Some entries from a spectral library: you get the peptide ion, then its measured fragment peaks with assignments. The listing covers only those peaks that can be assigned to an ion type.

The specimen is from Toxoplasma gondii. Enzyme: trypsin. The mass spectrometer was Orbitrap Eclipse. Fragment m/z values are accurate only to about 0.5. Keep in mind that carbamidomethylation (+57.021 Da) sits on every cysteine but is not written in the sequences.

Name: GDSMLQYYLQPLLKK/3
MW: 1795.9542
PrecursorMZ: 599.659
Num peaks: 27
129.2 58 y1-H2O
136.0 77 Y immonium
145.1 42 a2
147.1 41 y1
173.1 61 b2
242.2 100 b3-H2O
260.1 52 b3
275.2 35 y2
373.1 39 b4-H2O
388.3 28 y3
420.4 24 y7++
486.4 26 b5-H2O
501.4 27 y4
536.3 22 b9++
583.5 60 y9++
647.5 24 y10++
704.2 75 y11++
726.6 31 y6
769.7 40 y12++
777.4 30 b7-H2O
813.2 40 y13++
839.7 82 y7
1002.8 68 y8
1003.7 29 y8 M+1
1165.8 70 y9
1166.8 56 y9 M+1
1293.9 24 y10
Match probability: 99%

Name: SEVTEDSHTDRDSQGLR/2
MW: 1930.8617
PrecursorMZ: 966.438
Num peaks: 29
110.2 3 H immonium
175.2 18 y1
189.2 4 a2
217.2 13 b2
316.3 4 b3
345.3 3 y3
473.4 3 y4
560.5 36 y5
561.4 10 y5 M+1
627.7 10 y11-H2O++
636.6 100 y11++
658.5 3 y6-NH3
675.5 9 y6
676.5 5 y6 M+1
694.1 14 y12++
809.2 3 y14++
813.6 4 y7-H2O
814.6 8 y7-NH3
831.6 12 y7
832.6 6 y7 M+1
858.8 17 y15++
885.5 4 b8
1030.6 7 y9-NH3
1031.6 4 y9-NH3 M+1
1101.5 9 b10
1102.5 6 b10 M+1
1254.8 4 y11-NH3
1372.7 13 b12
1373.7 10 b12 M+1
Match probability: 99%

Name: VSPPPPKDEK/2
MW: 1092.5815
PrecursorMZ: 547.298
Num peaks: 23
129.2 3 y1-H2O
147.2 2 y1
159.2 5 a2
187.1 4 b2
258.2 4 y2-H2O
266.2 1 b3-H2O
276.2 8 y2
357.4 7 y6++
381.3 1 b4
396.9 3 y7-H2O++
405.9 23 y7++
454.5 100 y8++
497.9 9 y9++
538.6 3 p-H2O++
616.4 2 y5
695.4 2 y6-H2O
713.5 16 y6
714.4 5 y6 M+1
810.5 20 y7
811.5 7 y7 M+1
818.5 1 b8
907.6 9 y8
908.6 4 y8 M+1
Match probability: 99%

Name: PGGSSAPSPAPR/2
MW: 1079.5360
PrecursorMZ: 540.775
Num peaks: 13
155.0 36 b2
175.2 30 y1
212.2 32 b3
272.2 28 y2
439.2 31 b6-H2O
483.4 78 y11-H2O++
531.7 100 p-H2O++
624.4 95 y6
625.3 43 y6 M+1
695.4 34 y7
782.4 42 y8
809.4 28 b10
983.6 46 y11
Match probability: 99%